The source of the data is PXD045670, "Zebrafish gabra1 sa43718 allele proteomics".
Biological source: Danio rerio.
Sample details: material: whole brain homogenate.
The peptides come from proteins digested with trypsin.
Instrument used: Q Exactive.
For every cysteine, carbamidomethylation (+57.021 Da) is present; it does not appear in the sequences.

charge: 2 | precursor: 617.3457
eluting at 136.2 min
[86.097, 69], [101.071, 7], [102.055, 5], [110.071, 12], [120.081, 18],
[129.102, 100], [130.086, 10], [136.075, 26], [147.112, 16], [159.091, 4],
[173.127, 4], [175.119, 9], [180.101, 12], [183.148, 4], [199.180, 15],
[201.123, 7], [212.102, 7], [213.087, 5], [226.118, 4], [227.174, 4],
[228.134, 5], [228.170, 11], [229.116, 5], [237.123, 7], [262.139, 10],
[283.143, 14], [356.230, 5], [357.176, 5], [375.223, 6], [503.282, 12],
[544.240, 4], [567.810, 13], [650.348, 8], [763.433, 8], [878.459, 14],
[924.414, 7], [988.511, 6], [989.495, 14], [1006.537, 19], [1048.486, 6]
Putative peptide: VKQDLFGALDK (99%)
Molecular formula: C56H92N14O17
Monoisotopic mass: 1232.6765 Da
Matched intensity: 66%
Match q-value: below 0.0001
Protein match: Hydroxyacyl-coenzyme A dehydrogenase, mitochondrial (hadh, Q6DI22)
Taxon: Danio rerio
Precursor neutral mass: 1232.677 Da
Stretches of unproven order: G7-A8
Identified fragments:
[86.097, 69] immonium L/I, [101.071, 7] immonium Q, [102.055, 5] ?, [110.071, 12] ?, [120.081, 18] immonium F,
[129.102, 100] y1-H2O, [130.086, 10] y1-NH3, [136.075, 26] ?, [147.112, 16] y1, [159.091, 4] ?,
[173.127, 4] ?, [175.119, 9] ?, [180.101, 12] ?, [183.148, 4] ?, [199.180, 15] ?,
[201.123, 7] int DL-CO, [212.102, 7] ?, [213.087, 5] ?, [226.118, 4] ?, [227.174, 4] ?,
[228.134, 5] ?, [228.170, 11] b2, [229.116, 5] int DL, [237.123, 7] ?, [262.139, 10] y2,
[283.143, 14] ?, [356.230, 5] b3, [357.176, 5] int QDL, [375.223, 6] y3, [503.282, 12] y5,
[544.240, 4] ?, [567.810, 13] y10^2, [650.348, 8] y6, [763.433, 8] y7, [878.459, 14] y8,
[924.414, 7] ?, [988.511, 6] y9-H2O, [989.495, 14] y9-NH3, [1006.537, 19] ?, [1048.486, 6] ?